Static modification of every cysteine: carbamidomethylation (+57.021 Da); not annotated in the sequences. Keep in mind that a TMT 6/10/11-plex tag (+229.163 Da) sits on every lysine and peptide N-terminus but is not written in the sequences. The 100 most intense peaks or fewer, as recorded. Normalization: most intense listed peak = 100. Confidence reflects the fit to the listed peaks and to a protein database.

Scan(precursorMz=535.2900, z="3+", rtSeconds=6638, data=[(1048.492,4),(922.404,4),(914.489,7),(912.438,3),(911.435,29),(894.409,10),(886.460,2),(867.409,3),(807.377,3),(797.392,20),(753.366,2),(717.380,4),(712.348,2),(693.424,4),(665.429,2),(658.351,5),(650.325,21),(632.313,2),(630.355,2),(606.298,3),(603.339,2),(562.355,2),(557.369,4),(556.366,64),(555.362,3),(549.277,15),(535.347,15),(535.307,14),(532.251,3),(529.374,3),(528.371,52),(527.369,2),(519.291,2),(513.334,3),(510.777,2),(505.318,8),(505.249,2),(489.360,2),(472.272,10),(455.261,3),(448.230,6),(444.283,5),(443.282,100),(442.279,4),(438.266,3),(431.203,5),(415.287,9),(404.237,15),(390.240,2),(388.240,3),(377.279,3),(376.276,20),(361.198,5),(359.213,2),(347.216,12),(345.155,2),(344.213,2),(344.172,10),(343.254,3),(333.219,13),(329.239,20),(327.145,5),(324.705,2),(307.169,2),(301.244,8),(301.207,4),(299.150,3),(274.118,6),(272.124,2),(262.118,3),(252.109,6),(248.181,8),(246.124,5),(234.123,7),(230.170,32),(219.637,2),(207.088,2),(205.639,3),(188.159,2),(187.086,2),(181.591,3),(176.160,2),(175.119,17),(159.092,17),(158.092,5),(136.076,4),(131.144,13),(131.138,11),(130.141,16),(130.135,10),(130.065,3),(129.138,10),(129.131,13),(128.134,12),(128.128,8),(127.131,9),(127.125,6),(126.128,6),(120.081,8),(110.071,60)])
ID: VNIHNFTTSWR (99%)
Mods: only the fixed ones; Share of listed intensity explained: 77%; Bonds covered: 10 of 10; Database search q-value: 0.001; Observed mass: 1602.848 Da; Residues the ladder does not order: none
Peak assignments: 443.28: b2, 556.37: b3, 110.07: H immonium, 528.37: a3, 230.17: cleaved tag, 911.44: y7, 650.33: y5, 329.24: b1, 797.39: y6, 175.12: y1, 159.09: W immonium, 130.14: reporter, 549.28: y4, 404.24: b5++, 131.14: reporter, 129.13: reporter, 347.22: b4++, 128.13: reporter, 131.14: reporter, 129.14: reporter, 130.14: reporter, 344.17: y2-NH3, 894.41: y7-NH3, 127.13: reporter, 415.29: a2, 128.13: reporter, 301.24: a1, 120.08: F immonium, 234.12: int. NF-CO, 127.13: reporter, 274.12: int. SW, 126.13: reporter, 252.11: int. HN, 448.23: y3, 431.20: y3-NH3, 444.28: b2 isotope, 246.12: int. SW-CO, 158.09: y1-NH3, 361.20: y2, 1048.49: y8, 693.42: b4, 557.37: b3 isotope, 912.44: y7 isotope, 262.12: int. NF, 529.37: a3 isotope, 532.25: y4-NH3, 519.29: b7-H2O++, 665.43: a4, 632.31: y5-H2O

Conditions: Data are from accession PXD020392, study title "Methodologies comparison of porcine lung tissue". Organism: Sus scrofa domesticus. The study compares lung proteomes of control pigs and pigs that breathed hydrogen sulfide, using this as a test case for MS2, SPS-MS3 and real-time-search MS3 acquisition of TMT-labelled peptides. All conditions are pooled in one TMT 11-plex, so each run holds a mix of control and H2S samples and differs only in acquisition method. The sample: material: lung tissue; tmt mix: control and hydrogen sulfide inhalation lung samples; fraction: fraction 4. The protease used was trypsin. The spectra come from Orbitrap Fusion Lumos, and fragmentation was by HCD.